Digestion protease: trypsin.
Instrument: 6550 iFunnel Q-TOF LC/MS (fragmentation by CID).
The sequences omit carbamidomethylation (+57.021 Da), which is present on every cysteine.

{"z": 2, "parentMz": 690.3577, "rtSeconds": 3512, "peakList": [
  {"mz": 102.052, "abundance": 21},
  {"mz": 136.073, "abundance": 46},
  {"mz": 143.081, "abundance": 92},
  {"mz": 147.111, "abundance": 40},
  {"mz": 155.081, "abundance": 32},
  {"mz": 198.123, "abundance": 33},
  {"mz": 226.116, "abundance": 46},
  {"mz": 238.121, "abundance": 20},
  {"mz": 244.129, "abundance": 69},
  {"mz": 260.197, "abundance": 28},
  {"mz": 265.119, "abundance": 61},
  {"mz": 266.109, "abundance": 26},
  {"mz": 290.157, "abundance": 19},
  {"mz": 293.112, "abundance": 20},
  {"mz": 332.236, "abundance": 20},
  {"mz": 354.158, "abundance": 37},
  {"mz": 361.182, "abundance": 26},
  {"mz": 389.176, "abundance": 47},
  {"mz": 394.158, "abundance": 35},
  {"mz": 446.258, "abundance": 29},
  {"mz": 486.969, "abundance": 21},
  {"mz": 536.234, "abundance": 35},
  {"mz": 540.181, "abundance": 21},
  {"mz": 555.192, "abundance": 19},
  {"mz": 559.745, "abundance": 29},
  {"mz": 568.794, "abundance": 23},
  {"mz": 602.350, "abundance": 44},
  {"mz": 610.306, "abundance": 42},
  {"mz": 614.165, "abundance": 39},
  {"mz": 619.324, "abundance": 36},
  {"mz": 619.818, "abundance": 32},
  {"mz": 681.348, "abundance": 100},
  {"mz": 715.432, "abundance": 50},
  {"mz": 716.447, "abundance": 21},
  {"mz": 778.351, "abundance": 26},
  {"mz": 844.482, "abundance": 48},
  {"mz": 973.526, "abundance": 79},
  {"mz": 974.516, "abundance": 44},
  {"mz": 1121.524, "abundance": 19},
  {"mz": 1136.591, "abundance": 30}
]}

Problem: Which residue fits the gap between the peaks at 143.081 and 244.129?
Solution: It works out to 101.048, which fits threonine (T) (residue mass 101.048).

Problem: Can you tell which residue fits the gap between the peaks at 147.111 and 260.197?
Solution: The residue mass of leucine or isoleucine (L/I) is 113.084, which matches the gap of 113.086.

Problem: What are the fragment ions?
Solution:
147.111 → y1 +K
260.197 → y2 +I
446.258 → y4 +DA
602.350 → y5 +K[Formyl]
715.432 → y6 +I
844.482 → y7 +E
973.526 → y8 +E
1136.591 → y9 +Y
568.794 → y9 2+
619.324 → y10 2+ +T
143.081 → b2 +AA
244.129 → b3 +T
536.234 → b5 +YE
778.351 → b7 +EI
610.306 → y10-H2O 2+
226.116 → b3-H2O
389.176 → b4-H2O
681.348 → prec-H2O 2+
265.119 → TY internal
293.112 → YE internal
394.158 → TYE internal
136.073 → imm(Y)

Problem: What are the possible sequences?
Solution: AATYEEIK[Formyl]DAIK
Confidence: fairly high

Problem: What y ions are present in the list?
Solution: y1, y2, y4, y5, y6, y7, y8, y9 and y10.

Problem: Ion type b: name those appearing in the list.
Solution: b2, b3, b5 and b7.

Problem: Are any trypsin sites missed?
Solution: Zero.